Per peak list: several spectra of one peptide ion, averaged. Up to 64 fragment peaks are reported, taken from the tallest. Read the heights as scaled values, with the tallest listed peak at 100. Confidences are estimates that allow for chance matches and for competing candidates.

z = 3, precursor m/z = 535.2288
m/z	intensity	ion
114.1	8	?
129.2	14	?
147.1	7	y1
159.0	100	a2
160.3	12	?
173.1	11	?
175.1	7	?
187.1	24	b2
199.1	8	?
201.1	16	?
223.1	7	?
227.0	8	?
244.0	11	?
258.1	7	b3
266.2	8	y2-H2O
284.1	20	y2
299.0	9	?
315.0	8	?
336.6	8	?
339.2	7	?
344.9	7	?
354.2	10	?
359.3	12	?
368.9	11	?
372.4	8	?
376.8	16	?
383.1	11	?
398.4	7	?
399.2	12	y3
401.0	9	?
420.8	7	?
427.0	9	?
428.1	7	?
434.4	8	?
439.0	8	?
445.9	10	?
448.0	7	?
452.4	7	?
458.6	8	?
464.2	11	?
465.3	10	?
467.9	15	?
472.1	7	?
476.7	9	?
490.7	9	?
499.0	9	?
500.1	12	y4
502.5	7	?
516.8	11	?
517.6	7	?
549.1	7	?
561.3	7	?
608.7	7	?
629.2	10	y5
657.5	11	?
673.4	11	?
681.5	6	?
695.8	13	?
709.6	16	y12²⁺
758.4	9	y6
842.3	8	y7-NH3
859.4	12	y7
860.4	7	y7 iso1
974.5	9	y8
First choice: SVAENEDTEETDHK
Est. probability: 0.99
Modified residues: none
Formula: C63H98N18O31
Explained intensity: 36%
Residues whose order the peaks leave open: S1-V2, E4-E6

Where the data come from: organism=Zea mays. Ion dissociation was performed by HCD. Fragment masses are of low resolution, good to about 0.5 m/z.